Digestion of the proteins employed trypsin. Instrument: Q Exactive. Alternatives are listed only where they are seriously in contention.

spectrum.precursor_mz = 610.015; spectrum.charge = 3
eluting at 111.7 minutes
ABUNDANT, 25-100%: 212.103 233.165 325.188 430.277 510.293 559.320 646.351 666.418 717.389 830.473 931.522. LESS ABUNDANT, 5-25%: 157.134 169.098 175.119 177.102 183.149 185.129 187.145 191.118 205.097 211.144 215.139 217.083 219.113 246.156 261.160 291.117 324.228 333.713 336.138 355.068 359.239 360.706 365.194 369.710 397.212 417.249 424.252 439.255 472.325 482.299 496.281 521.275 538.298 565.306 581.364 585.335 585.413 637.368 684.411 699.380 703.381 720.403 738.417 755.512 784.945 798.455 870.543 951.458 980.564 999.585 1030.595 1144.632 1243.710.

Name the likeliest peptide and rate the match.
1. FLPNLVNVTLASEALAR - 99%

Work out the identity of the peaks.
157.134 [internal LA-28], 175.119 [y1], 183.149 [internal LP-28], 185.129 [internal LA], 187.145 [internal TL-28], 211.144 [internal LP], 212.103 [internal PN], 215.139 [internal TL], 217.083 [internal SE], 233.165 [a2], 246.156 [y2], 261.160 [b2], 325.188 [internal LPN], 359.239 [y3], 424.252 [internal PNLV], 430.277 [y4], 538.298 [internal PNLVN], 559.320 [y5], 585.335 [b5], 637.368 [internal PNLVNV], 646.351 [y6], 684.411 [b6], 699.380 [y7-18], 717.389 [y7], 798.455 [b7], 830.473 [y8], 931.522 [y9], 980.564 [b9-18], 1030.595 [y10], 1144.632 [y11], 1243.710 [y12]
Probably co-isolated: AFEDGLLALLR (2+, m/z 609.35): 219.113 [b2], 472.325 [y4], 755.512 [y7], 870.543 [y8], 999.585 [y9]